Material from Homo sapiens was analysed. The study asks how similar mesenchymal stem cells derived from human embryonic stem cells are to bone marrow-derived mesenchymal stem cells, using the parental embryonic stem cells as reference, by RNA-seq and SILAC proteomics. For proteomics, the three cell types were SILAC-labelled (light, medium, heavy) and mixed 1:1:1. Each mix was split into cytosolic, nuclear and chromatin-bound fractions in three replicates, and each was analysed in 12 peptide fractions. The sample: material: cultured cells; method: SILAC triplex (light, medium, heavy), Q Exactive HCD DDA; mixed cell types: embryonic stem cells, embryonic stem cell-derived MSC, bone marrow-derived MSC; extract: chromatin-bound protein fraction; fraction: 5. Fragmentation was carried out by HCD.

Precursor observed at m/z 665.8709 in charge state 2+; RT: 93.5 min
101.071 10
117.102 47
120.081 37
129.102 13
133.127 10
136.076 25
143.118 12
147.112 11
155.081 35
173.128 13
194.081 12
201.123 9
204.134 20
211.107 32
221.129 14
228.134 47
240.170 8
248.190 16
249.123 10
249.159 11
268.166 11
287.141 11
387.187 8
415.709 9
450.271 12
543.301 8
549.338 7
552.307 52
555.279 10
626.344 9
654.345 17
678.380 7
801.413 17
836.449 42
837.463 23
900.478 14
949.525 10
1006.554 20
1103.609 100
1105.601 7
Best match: VQPGIGTEVFVGK
P(correct): 0.99
Formula: C61H99N15O18; Monoisotopic mass: 1329.7293 Da; Source protein: Heterogeneous nuclear ribonucleoprotein R (HNRNPR, O43390); Residues: 159-171; Taxon: Homo sapiens; Precursor neutral mass: 1329.727 Da; Residues whose order the peaks leave open: V1-Q2, F10-V11
Peaks accounted for:
101.071 10 imm. Q
117.102 47 ?
120.081 37 imm. F
129.102 13 y1-H2O+
133.127 10 ?
136.076 25 ?
143.118 12 ?
147.112 11 y1+
155.081 35 internal PG
173.128 13 ?
194.081 12 ?
201.123 9 ?
204.134 20 y2+
211.107 32 b2-NH3+
221.129 14 ?
228.134 47 b2+
240.170 8 ?
248.190 16 ?
249.123 10 ?
249.159 11 ?
268.166 11 internal PGI
287.141 11 ?
387.187 8 internal GTEV
415.709 9 ?
450.271 12 y4+
543.301 8 y11-H2O++
549.338 7 y5+
552.307 52 b6+
555.279 10 internal PGIGTE
626.344 9 ?
654.345 17 ?
678.380 7 y6+
801.413 17 ?
836.449 42 y8+
837.463 23 ?
900.478 14 ?
949.525 10 y9+
1006.554 20 y10+
1103.609 100 y11+
1105.601 7 ?